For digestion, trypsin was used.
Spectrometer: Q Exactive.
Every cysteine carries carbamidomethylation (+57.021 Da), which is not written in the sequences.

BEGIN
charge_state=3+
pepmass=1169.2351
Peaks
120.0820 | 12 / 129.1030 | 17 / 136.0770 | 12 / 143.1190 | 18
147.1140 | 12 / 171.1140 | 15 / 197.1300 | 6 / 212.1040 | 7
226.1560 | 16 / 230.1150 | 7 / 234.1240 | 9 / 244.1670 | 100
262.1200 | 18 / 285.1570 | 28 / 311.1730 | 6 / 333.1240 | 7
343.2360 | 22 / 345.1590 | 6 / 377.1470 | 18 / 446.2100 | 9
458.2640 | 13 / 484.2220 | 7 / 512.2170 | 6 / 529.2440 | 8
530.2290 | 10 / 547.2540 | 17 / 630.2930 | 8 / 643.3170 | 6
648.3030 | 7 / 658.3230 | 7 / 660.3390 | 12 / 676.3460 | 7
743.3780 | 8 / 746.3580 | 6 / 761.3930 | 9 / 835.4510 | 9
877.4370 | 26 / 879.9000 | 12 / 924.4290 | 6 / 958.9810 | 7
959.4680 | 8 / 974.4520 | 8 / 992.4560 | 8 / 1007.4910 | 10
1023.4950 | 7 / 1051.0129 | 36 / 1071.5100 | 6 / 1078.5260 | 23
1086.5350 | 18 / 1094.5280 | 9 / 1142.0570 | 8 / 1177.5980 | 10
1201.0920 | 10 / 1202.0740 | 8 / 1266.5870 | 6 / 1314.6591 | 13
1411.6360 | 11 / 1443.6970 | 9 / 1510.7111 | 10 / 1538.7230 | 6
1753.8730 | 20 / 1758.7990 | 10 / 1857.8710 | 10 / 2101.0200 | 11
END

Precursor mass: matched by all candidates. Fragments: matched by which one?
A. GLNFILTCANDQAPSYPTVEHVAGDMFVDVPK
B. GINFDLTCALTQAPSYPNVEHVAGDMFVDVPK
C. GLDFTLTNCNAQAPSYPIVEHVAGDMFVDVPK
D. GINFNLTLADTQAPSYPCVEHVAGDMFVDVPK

B, peptide GINFDLTCALTQAPSYPNVEHVAGDMFVDVPK. Count of matched b and y ions: 12 for A, 22 for B, 11 for C and 12 for D.

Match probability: 0.99
Assigned peaks:
y1	147.1140
y2	244.1670
y3	343.2360
y4	458.2640
y7	835.4510
y9	1007.4910
y10	1078.5260
y11	1177.5980
y12	1314.6591
y13	1443.6970
y16	1753.8730
y16²⁺	877.4370
y19	2101.0200
y19²⁺	1051.0129
y20²⁺	1086.5350
y22²⁺	1201.0920
b2	171.1140
b3	285.1570
b5	547.2540
b6	660.3390
b7	761.3930
b9	992.4560
y1-H2O	129.1030
y2-H2O	226.1560
y21-NH3²⁺	1142.0570
b5-H2O	529.2440
b5-NH3	530.2290
b6-NH3	643.3170
b7-H2O	743.3780
b9-H2O	974.4520
a2	143.1190
VP internal	197.1300
PN internal	212.1040
TQ internal	230.1150
NF-CO internal	234.1240
NF internal	262.1200
PNV internal	311.1730
TCA internal	333.1240
CAL internal	345.1590
NFD internal	377.1470
LTCA internal	446.2100
PSYPNV internal	658.3230
PNVEHV internal	676.3460
imm F	120.0820
imm Y	136.0770